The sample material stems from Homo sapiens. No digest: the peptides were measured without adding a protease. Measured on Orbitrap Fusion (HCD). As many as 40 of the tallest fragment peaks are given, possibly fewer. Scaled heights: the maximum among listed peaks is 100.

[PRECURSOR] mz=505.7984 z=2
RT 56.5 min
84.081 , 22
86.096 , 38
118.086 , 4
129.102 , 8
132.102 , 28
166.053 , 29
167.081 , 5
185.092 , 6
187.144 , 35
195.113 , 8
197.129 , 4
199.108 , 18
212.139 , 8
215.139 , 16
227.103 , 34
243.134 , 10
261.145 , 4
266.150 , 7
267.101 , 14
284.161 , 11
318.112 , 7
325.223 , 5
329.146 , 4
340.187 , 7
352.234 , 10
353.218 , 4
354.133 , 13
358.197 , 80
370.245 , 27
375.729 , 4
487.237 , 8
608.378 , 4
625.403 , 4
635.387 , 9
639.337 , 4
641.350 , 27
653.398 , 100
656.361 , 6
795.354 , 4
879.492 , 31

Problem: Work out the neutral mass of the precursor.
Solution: The value is 1009.582 Da, the product of (m/z − 1.00728) and 2.

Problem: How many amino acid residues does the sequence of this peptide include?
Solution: Residue count: 9.

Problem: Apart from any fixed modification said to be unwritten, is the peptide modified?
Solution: No, there is none to report.

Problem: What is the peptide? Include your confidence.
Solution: KIQPSVPEL (prob. 0.99)

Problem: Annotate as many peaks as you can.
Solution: 653.398 b(6), 358.197 y(3), 86.096 imm(L/I), 227.103 internal PE, 879.492 b(8), 132.102 y(1), 370.245 b(3), 641.350 y(6), 84.081 imm(K-NH3), 199.108 internal PE-CO, 284.161 internal PSV, 243.134 y(2)-H2O, 352.234 b(3)-H2O, 635.387 b(6)-H2O, 340.187 y(3)-H2O, 266.150 internal PSV-H2O, 185.092 internal PS, 167.081 internal PS-H2O, 625.403 a(6), 197.129 internal VP, 261.145 y(2), 375.729 b(7) 2+, 353.218 b(3)-NH3

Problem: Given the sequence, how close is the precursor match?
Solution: From the calculated m/z, 505.7977, an error of +1.4 ppm follows.

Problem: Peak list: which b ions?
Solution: b3, b6, b7 and b8.

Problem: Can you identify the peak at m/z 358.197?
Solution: At m/z 358.197 the ion is y(3), which denotes the last 3 residues (PEL), charge 1+.